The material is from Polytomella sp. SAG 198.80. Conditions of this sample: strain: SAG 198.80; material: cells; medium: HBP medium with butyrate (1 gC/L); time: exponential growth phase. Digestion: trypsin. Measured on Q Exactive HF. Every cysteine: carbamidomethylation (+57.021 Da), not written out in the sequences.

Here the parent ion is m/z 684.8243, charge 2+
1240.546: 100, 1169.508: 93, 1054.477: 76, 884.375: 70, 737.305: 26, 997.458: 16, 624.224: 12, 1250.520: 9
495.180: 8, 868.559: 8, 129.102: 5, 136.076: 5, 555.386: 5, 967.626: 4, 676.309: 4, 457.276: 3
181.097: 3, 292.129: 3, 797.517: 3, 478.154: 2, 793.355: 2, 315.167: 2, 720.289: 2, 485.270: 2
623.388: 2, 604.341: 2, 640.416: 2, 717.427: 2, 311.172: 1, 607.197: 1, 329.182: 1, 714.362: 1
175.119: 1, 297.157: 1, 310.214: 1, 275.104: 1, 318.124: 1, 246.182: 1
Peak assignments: 175.119 y1, 495.180 y3, 624.224 y4, 737.305 y5, 884.375 y6, 997.458 y7, 1054.477 y8, 1169.508 y9, 1240.546 y10, 315.167 b3, 485.270 b5, 318.124 y2-NH3, 478.154 y3-NH3, 607.197 y4-NH3, 297.157 b3-H2O, 457.276 a5, 676.309 prec-NH3 2+
Call: KADGLFLECCR
How sure: high
PTMs: only the fixed ones
Formula: C57H93N17O18S2
Intensity explained: 87%
Backbone bonds with an ion: 9 of 10
Source protein: Isopropylmalate dehydrogenase-like domain-containing protein (PPAR00522_LOCUS17778, A0A7S0VFD1)
Protein positions: 203-213
Observed mass: 1367.634 Da